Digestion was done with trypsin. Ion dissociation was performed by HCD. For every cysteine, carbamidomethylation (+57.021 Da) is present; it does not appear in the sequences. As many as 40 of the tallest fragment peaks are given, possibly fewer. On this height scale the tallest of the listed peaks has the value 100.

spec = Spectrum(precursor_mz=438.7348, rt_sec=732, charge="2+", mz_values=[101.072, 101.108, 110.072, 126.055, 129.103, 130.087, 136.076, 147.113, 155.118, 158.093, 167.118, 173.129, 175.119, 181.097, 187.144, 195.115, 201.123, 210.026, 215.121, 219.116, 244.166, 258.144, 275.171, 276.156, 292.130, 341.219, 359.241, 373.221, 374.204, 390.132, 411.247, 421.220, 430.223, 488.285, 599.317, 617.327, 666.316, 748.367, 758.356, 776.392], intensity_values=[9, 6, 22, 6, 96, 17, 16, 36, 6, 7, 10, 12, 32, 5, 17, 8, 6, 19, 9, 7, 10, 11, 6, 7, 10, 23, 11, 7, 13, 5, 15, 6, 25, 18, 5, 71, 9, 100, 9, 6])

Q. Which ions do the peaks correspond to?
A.
  175.119 y1 +R
  359.241 y3 +IA
  488.285 y4 +E
  617.327 y5 +E
  748.367 y6 +M
  158.093 y1-NH3
  599.317 y5-H2O
  101.108 a1
  430.223 parent-NH3²⁺
  390.132 int. MEE

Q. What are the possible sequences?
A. KMEEIAR
Probability correct: 0.99
Alternatives: none